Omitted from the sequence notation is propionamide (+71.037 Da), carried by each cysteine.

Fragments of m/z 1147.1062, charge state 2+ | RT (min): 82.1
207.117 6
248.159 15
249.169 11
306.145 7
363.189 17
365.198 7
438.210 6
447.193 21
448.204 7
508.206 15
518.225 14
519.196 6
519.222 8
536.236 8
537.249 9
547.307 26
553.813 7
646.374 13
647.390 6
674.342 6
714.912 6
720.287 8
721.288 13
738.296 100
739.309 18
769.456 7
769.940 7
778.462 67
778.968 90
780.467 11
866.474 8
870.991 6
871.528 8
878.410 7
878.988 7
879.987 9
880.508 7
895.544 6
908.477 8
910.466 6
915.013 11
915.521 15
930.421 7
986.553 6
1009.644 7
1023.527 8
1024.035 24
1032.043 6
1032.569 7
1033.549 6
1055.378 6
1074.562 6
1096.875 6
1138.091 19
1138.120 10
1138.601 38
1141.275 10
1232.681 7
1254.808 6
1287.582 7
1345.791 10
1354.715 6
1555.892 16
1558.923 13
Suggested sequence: TESFASDPILYRPVAVALDTK
Probability: 99%
Calculated monoisotopic mass: 2292.2002 Da
Precursor mass error: -1.0 ppm
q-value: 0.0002
Protein match: Pyruvate kinase PKM (PKM, P14618)
Location: 95-115
Termini: one end was not made by the enzyme
Peak identities: y2 248.159, y3 363.189, y5 547.307, y6 646.374, y11 1232.681, y12 1345.791, y14 1555.892, y14(2+) 778.462, y17(2+) 915.013, y19(2+) 1032.043, b5 536.236, b7 738.296, b19(2+) 1023.527, y14-H2O(2+) 769.456, y14-NH3(2+) 769.940, y16-NH3(2+) 870.991, b4-H2O 447.193, b5-H2O 518.225, b7-H2O 720.287, b9-H2O 930.421, prec-H2O(2+) 1138.091, prec-NH3(2+) 1138.601, internal SFA 306.145, y14(2+) M+1 778.968, y17(2+) M+1 915.521

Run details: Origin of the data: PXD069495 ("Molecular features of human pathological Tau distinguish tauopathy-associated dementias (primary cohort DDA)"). The biological material was derived from Homo sapiens. Sample details: material: cerebral cortex; clinical group: chronic traumatic encephalopathy; extract: sarkosyl-insoluble fraction. Proteolysis: trypsin. Instrument: timsTOF Pro.